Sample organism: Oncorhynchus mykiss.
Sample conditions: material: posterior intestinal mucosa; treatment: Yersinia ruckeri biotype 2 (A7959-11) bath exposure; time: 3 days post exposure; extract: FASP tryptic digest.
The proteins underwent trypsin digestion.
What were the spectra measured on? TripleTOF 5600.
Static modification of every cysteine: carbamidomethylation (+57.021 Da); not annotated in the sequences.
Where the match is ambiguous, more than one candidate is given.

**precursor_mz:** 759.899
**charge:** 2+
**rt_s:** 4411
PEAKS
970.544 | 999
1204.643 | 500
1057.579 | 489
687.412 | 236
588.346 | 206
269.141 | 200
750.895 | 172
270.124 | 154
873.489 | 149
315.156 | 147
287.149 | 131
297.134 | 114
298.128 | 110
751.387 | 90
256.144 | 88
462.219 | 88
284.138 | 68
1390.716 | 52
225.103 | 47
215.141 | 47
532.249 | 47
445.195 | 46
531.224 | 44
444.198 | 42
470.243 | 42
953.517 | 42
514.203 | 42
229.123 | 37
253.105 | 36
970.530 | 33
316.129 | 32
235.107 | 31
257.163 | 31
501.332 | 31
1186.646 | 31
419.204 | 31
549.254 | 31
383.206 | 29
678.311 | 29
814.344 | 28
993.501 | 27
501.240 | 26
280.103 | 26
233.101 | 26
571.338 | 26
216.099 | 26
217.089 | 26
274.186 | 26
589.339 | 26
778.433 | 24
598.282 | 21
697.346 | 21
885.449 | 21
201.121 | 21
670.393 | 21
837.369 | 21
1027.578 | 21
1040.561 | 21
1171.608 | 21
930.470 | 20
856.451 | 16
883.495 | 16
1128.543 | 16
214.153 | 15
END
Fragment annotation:
y2+	274.186
y5+	588.346
y6+	687.412
y7+	873.489
y8+	970.544
y9+	1057.579
y10+	1204.643
y11+	1390.716
b3+	462.219
y2-NH3+	257.163
y6-NH3+	670.393
y7-NH3+	856.451
y8-NH3+	953.517
y9-NH3+	1040.561
y10-H2O+	1186.646
b2-H2O+	297.134
b3-H2O+	444.198
a2+	287.149
p-H2O++	750.895
p-NH3++	751.387
internal-SQ	216.099
internal-FS	235.107
internal-PW-CO	256.144
internal-PW	284.138
internal-PWV	383.206
internal-WVSQ	501.240
Shortlist:
1) QWFSPWVSQVVR 0.99
Mods: none
Chemical formula: C73H103N19O17
Theoretical neutral mass: 1517.7779 Da
Backbone bonds with an ion: 8 of 11
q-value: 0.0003
Residues the ladder does not order: S8-V10, V11-R12